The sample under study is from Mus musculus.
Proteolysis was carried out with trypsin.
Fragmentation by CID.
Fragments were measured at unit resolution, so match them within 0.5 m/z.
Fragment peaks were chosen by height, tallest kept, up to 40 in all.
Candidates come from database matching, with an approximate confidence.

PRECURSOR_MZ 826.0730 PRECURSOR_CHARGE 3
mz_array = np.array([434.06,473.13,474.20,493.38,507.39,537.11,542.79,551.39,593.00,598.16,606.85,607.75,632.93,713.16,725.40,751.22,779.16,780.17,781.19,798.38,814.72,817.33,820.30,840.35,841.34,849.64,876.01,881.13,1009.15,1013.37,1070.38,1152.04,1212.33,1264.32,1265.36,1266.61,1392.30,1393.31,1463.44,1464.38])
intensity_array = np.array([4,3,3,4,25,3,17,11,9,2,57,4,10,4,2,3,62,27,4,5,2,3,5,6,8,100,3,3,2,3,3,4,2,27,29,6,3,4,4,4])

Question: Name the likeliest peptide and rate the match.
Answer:
  [+229.1629]-LYSGEPHAQPSAQNTEQAYR (99%)

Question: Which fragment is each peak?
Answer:
y4	537.11
y7 +NTE	881.13
y8 +Q	1009.15
y11 +PSA	1264.32
y11^2	632.93
y12 +Q	1392.30
y13 +A	1463.44
y15^2 +PH	849.64
b3 +[+229.1629]-LYS	593.00
b5 +GE	779.16
b7 +PH	1013.37
b7^2	507.39
b8^2 +A	542.79
b9 +Q	1212.33
b9^2	606.85
b13^2	798.38
y15-H2O^2	840.35
a5	751.22
b5+i	780.17
y13+i	1464.38